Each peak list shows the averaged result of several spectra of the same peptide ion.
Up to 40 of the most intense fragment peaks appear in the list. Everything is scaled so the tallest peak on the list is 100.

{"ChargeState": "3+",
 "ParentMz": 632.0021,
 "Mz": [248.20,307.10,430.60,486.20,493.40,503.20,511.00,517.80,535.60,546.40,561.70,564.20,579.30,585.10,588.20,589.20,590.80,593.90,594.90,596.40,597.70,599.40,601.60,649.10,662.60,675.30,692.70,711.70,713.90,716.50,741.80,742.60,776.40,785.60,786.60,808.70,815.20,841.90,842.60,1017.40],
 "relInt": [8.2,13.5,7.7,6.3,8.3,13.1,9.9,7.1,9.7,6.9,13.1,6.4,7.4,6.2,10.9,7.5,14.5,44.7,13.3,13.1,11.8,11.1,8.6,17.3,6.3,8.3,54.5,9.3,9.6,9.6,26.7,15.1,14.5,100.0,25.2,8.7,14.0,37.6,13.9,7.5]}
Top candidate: NPLSVSVEVQDVHLETK - 90%
PTMs: none; Theoretical neutral mass: 1892.9844 Da; Bonds covered: 9 of 16; Stretches of unproven order: E8-D11, V12-E15, T16-K17
Peaks accounted for:
y2: 248.20
b3-H2O: 307.10
b5-H2O: 493.40
y15^3+: 561.70
b11^2+: 585.10
y16^3+: 593.90
y10^2+: 599.40
y11^2+: 649.10
y12^2+: 692.70
y13^2+: 741.80
y14-H2O^2+: 776.40
y14^2+: 785.60
b15-H2O^2+: 815.20
y15^2+: 841.90

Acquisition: Species sampled: Schizosaccharomyces pombe. Fragmentation used: CID. Fragment m/z values are accurate only to about 0.5.